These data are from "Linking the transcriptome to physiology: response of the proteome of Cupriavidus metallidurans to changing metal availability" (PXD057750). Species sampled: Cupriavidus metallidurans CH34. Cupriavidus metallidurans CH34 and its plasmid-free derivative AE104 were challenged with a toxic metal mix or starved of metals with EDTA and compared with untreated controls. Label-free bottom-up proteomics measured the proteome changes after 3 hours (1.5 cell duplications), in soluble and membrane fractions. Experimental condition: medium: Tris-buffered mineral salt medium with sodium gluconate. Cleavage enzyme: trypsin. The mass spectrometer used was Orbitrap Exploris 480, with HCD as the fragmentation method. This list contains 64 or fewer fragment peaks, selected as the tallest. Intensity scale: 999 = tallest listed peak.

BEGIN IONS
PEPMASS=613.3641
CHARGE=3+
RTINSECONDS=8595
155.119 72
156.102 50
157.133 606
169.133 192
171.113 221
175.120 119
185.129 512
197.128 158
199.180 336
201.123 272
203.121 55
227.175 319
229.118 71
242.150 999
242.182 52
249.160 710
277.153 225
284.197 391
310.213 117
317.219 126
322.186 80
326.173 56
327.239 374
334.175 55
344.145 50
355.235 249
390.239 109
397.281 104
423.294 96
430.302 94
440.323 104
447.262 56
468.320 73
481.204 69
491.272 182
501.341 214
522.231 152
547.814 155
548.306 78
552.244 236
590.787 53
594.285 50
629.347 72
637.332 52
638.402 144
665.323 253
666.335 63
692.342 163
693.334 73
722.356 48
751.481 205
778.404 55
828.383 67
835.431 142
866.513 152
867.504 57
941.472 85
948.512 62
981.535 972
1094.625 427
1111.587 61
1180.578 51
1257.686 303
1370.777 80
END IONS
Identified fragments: 317.22 y3, 430.30 y4, 501.34 y5, 638.40 y6, 751.48 y7, 866.51 y8, 981.54 y9, 491.27 y9++, 1094.63 y10, 547.81 y10++, 1257.69 y11, 629.35 y11++, 1370.78 y12, 185.13 b2, 242.15 b3, 355.24 b4, 468.32 b5, 157.13 a2, 327.24 a4, 440.32 a5, 171.11 internal GL, 199.18 internal LL-CO, 201.12 internal IN(deam)-CO, 227.18 internal LL, 229.12 internal IN(deam), 249.16 internal LY-CO, 277.15 internal LY, 284.20 internal GLL, 322.19 internal IHA, 344.15 internal IN(deam)D, 390.24 internal LLY, 397.28 internal GLLL, 481.20 internal N(deam)DIH
Suggested sequence: LAGLLLYIN(deam)DIHAIGLK (near certain, 99%)
Mods: deamidation on N9
Chemical formula: C87H144N20O23
Error: -0.5 ppm
Backbone bonds with an ion: 13 of 16
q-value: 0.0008